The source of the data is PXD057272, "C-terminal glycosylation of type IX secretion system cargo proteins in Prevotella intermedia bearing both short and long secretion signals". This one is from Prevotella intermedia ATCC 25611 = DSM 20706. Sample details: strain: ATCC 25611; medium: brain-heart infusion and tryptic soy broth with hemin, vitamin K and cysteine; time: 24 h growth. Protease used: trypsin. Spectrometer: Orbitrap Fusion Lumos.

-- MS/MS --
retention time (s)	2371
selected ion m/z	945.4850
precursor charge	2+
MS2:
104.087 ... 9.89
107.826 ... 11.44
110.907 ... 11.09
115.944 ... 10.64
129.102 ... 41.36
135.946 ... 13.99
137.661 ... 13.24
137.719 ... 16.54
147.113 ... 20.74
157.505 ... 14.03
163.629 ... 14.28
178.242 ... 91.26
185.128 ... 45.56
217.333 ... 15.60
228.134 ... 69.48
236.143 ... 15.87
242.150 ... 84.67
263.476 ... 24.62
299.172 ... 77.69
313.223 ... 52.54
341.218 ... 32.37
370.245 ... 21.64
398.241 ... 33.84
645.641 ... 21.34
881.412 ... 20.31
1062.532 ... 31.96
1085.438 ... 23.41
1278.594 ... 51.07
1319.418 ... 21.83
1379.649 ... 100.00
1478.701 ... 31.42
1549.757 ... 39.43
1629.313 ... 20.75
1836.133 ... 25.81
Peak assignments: y1 = 147.113; y9 = 1062.532; y11 = 1278.594; y12 = 1379.649; y13 = 1478.701; y14 = 1549.757; b2 = 185.128; b3 = 242.150; b4 = 341.218; y1-18 = 129.102; a4 = 313.223; internal AGV = 228.134; internal AGVA = 299.172
Sequence: IAGVAVTSENC[Carbamidomethyl]NDLSVIK, probability 0.90
Modified residues: carbamidomethylation on C11
Formula: C79H136N22O29S
Theoretical neutral mass: 1888.9564 Da
Bonds covered: 8 of 17
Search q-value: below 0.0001
Measured neutral mass: 1888.955 Da